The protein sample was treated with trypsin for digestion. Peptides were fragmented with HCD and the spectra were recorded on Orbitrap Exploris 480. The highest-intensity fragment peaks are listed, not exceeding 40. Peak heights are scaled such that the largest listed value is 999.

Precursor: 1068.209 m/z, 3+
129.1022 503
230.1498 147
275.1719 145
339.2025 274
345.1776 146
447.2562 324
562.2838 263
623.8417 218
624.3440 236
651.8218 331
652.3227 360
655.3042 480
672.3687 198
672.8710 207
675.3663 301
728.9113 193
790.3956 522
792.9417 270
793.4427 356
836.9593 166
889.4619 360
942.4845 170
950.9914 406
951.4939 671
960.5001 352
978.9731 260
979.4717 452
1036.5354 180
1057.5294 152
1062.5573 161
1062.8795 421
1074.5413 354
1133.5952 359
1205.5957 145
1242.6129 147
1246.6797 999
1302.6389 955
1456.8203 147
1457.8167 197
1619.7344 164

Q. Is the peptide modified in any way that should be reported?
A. No.

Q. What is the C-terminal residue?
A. K (lysine).

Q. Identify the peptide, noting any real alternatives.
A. TKDYVIRQELPLQSNDPMNAVDLDTAQK [secure, 99%]

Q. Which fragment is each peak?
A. 129.1022 [y_1-H2O], 230.1498 [b_2], 275.1719 [y_2], 339.2025 [int PLQ], 345.1776 [b_3], 447.2562 [y_4], 562.2838 [y_5], 623.8417 [b_10^2+], 624.3440 [b_10^2+ M+1], 651.8218 [y_12^2+], 652.3227 [y_12^2+ M+1], 655.3042 [int PLQSND], 672.3687 [b_11^2+], 672.8710 [b_11^2+ M+1], 675.3663 [y_6], 728.9113 [b_12^2+], 790.3956 [y_7], 792.9417 [b_13^2+], 793.4427 [b_13^2+ M+1], 889.4619 [y_8], 942.4845 [y_9-H2O], 950.9914 [b_16^2+], 951.4939 [b_16^2+ M+1], 960.5001 [y_9], 978.9731 [y_18^2+], 979.4717 [y_18^2+ M+1], 1074.5413 [y_10], 1133.5952 [b_9], 1246.6797 [b_10], 1302.6389 [y_12], 1456.8203 [b_12], 1457.8167 [b_12 M+1]

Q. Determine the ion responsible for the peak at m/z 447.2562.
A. The m/z 447.2562 peak is y_4, meaning the last 4 residues (TAQK), charge 1+.

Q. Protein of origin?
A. Outer membrane protein assembly factor BamA (Amuc_1053, B2UQZ4), residues 410 to 437.